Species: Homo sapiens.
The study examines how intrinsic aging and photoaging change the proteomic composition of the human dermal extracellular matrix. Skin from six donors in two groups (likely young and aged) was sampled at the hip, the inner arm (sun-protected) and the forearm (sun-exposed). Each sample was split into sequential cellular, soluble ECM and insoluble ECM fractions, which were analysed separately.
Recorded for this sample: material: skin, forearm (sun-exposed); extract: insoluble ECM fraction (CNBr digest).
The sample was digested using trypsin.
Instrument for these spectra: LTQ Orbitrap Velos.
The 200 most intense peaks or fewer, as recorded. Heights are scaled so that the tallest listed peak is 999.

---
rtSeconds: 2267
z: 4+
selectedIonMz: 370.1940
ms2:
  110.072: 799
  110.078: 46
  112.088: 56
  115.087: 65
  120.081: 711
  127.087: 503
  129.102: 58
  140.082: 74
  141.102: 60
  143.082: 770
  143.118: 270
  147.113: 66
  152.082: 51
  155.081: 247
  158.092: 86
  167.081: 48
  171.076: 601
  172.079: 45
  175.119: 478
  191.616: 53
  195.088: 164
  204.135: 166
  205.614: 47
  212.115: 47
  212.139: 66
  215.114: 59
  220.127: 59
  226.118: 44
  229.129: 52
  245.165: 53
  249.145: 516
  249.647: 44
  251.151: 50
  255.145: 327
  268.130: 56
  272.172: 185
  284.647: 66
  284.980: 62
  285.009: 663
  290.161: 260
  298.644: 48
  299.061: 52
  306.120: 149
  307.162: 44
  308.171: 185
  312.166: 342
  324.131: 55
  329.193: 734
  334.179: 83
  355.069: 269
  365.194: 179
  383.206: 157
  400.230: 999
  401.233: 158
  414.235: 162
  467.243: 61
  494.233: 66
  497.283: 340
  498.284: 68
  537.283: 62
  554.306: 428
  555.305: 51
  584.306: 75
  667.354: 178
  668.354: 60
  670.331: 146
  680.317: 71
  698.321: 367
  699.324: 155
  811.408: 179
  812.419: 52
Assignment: GLHGEFGLP[Oxidation]GPAGPR, probability 0.90
Mods: oxidation on P9 | Formula: C66H100N20O19 | Error: -0.3 ppm | Intensity explained: 81% | Bonds covered: 11 of 14 | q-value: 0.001 | Protein match: Collagen alpha-2(I) chain (COL1A2, P08123) | Species: Homo sapiens | Observed mass: 1476.747 Da | Order taken from the database: G1-H3, F6-G7
Assignments: H immonium 110.072 | R-NH3 immonium 112.088 | F immonium 120.081 | GP-CO internal 127.087 | P[Oxidation]G-CO internal 143.082 | a2 143.118 | GP internal 155.081 | y1-NH3 158.092 | P[Oxidation]G internal 171.076 | P[Oxidation]G internal isotope 172.079 | y1 175.119 | HG internal 195.088 | GPA internal 226.118 | y5^2 249.145 | y5^2 isotope 249.647 | LH internal 251.151 | y2-NH3 255.145 | P[Oxidation]GP internal 268.130 | y2 272.172 | b3-H2O 290.161 | HGE-H2O internal 306.120 | b3 308.171 | y3-NH3 312.166 | HGE internal 324.131 | y3 329.193 | y7^2 334.179 | b4 365.194 | y4-NH3 383.206 | y4 400.230 | y4 isotope 401.233 | b5 494.233 | y5 497.283 | y5 isotope 498.284 | y6-NH3 537.283 | y6 554.306 | y6 isotope 555.305 | y7 667.354 | y7 isotope 668.354 | a7 670.331 | b7-H2O 680.317 | b7 698.321 | b7 isotope 699.324 | b8 811.408